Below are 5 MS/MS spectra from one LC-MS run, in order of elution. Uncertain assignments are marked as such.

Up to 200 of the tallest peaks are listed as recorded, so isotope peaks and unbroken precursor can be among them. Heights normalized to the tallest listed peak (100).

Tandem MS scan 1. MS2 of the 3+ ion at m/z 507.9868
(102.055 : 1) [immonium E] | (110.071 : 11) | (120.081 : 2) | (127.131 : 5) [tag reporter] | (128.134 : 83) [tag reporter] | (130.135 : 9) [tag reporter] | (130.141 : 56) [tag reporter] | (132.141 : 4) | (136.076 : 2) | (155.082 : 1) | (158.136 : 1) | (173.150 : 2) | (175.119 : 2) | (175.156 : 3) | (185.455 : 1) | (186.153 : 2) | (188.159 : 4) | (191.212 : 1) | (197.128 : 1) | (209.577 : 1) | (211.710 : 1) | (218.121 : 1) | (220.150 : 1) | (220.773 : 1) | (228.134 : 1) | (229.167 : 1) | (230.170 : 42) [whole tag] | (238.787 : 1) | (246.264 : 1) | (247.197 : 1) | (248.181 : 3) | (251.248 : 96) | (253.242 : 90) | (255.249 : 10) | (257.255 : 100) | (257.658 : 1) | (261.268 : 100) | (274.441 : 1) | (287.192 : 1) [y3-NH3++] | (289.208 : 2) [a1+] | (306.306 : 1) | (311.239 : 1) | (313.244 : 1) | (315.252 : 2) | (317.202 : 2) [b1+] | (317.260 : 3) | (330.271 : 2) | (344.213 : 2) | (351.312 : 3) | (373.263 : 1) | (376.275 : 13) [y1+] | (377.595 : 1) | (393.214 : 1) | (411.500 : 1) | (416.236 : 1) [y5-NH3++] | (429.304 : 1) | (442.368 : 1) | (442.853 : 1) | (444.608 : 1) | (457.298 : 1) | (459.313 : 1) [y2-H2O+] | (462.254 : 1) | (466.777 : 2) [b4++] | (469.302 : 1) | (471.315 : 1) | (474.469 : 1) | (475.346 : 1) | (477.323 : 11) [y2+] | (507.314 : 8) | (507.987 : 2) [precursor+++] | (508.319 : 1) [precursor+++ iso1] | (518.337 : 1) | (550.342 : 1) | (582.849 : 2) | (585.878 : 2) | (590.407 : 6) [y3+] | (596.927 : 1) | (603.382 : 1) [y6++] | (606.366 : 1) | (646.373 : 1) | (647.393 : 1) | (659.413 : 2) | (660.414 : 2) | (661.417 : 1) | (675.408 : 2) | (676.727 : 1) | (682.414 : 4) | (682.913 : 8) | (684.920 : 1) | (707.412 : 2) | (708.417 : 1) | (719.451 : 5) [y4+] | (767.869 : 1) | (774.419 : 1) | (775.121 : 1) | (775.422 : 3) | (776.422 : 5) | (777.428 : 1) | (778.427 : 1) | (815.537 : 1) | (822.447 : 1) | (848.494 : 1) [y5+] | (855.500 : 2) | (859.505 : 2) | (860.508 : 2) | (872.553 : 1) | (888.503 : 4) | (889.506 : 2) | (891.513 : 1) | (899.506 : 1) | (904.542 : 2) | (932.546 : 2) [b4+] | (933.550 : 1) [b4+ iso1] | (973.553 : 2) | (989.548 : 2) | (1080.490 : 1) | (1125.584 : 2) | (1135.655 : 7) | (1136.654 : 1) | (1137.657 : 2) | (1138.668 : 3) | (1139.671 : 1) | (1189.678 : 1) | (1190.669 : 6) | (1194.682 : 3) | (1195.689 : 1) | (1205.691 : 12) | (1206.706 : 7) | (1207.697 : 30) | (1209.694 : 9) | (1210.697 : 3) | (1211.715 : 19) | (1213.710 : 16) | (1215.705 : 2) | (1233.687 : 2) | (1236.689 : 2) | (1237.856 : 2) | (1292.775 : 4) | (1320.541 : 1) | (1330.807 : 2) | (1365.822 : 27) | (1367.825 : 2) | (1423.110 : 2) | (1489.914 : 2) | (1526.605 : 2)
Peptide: (+229.16)-SK(+229.16)EEITK(+229.16)
Confidence: probable, 90%
Mods: a TMT 6/10/11-plex tag on the N-terminus, a TMT 6/10/11-plex tag on K2 and a TMT 6/10/11-plex tag on K7; Calculated mass: 1520.9382 Da; Mass error: +0.2 ppm; Matched intensity: 26%; Backbone bonds with an ion: 6 of 6; Source protein: Probable D-lactate dehydrogenase, mitochondrial (MGAL_10B078914, A0A8B6G707); Taxon: Mytilus galloprovincialis

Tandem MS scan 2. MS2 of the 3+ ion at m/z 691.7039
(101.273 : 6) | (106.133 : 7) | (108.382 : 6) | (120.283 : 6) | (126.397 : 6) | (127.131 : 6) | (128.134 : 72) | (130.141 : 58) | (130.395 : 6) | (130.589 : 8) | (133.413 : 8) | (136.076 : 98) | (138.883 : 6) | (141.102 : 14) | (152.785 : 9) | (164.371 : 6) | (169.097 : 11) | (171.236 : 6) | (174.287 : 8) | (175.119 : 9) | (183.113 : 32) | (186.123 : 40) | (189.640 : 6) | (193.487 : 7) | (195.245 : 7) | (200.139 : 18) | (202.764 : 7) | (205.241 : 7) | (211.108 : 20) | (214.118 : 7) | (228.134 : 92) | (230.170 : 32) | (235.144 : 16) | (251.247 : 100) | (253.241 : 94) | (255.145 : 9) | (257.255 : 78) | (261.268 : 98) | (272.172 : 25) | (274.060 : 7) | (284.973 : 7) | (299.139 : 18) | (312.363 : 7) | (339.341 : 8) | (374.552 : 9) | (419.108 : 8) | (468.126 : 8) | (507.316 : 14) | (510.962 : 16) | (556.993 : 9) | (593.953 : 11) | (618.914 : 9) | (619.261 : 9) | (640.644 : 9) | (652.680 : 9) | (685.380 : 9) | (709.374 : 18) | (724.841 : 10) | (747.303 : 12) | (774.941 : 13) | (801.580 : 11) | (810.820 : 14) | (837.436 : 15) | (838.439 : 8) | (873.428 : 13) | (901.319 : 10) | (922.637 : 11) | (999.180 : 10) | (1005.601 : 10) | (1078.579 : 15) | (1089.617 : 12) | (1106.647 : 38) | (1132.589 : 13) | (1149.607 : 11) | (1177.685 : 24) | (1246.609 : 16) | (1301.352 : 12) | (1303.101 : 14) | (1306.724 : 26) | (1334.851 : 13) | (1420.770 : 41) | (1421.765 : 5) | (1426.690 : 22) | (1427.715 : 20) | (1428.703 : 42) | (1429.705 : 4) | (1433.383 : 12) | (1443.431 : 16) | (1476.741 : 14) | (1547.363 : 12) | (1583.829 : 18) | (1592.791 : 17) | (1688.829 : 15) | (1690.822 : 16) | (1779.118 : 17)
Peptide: not identified

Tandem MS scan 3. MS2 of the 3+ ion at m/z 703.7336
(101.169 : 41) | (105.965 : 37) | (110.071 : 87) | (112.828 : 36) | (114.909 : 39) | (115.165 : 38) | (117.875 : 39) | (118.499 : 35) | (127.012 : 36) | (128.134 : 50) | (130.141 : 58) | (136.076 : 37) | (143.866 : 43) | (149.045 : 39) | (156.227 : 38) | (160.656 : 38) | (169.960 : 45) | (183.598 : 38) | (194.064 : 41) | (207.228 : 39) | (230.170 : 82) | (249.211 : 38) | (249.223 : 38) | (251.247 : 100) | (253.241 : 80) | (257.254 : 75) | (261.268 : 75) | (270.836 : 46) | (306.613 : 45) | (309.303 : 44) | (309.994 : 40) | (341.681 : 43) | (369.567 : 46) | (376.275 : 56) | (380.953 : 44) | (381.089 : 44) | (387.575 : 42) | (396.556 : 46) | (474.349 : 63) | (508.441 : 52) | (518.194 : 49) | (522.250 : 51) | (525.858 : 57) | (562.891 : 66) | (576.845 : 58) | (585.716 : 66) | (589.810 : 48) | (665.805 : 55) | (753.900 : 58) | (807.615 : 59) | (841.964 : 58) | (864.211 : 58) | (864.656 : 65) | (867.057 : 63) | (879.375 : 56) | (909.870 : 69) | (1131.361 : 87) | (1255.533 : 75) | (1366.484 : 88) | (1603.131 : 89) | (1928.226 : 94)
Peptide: no reliable match

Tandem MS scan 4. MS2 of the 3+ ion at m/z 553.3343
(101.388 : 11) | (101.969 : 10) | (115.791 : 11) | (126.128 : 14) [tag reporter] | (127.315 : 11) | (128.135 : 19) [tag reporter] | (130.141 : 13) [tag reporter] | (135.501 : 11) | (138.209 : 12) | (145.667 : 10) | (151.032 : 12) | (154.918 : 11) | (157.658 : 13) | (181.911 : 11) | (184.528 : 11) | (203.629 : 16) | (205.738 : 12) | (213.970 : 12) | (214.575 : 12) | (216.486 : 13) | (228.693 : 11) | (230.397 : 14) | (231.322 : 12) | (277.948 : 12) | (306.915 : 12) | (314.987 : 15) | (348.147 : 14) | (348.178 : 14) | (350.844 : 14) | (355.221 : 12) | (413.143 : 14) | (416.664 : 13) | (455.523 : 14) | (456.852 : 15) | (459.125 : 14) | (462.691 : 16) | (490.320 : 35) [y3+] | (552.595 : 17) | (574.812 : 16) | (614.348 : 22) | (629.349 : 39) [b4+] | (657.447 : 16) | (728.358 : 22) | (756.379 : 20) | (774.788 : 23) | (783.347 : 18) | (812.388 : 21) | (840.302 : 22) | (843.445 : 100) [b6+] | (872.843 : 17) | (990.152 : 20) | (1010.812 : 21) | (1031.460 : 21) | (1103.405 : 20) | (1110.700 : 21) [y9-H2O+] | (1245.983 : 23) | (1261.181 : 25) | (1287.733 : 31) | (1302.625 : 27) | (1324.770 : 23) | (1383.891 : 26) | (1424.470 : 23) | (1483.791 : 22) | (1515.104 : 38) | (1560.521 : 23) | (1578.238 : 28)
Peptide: (+229.16)-NADVVDILVGGK(+229.16)
Confidence: uncertain, 40%

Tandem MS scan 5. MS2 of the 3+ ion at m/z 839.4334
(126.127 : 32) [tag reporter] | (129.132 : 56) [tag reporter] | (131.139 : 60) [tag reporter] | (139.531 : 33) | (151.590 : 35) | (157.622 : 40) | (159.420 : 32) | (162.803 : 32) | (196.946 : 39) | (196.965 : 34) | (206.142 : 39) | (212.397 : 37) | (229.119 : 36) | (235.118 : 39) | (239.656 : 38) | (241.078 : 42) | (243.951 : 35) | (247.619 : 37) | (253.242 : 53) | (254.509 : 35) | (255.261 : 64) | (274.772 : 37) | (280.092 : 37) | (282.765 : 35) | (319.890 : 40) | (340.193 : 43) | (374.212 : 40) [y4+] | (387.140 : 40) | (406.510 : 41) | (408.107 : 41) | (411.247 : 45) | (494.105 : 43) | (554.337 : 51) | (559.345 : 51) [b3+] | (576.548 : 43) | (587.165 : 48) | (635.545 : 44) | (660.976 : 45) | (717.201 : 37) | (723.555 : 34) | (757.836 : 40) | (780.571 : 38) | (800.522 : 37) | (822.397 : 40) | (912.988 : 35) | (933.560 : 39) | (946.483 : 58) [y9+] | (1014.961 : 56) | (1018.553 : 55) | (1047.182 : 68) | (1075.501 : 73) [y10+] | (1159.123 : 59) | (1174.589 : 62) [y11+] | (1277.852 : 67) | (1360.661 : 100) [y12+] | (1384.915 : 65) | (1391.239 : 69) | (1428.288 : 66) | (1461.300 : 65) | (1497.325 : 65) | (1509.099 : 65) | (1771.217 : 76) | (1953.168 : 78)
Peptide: (+229.16)-VMVIGSENPWVEAC(+57.02)VLEAGAR
Confidence: favoured, 80%

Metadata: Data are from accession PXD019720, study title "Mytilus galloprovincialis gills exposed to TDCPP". The sample was sourced from Mytilus galloprovincialis. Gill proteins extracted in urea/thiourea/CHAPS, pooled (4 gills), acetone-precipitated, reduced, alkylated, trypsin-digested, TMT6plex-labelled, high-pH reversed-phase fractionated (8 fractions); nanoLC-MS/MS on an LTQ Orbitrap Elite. Sample conditions: run type: fraction series; material: gills; mixed conditions: control, solvent control (acetone) and TDCPP 10 µg/L at 7 and 28 days; extract: high pH reversed-phase peptide fraction; fraction: fraction 5. The digesting enzyme was trypsin. Instrument of acquisition: LTQ Orbitrap Elite.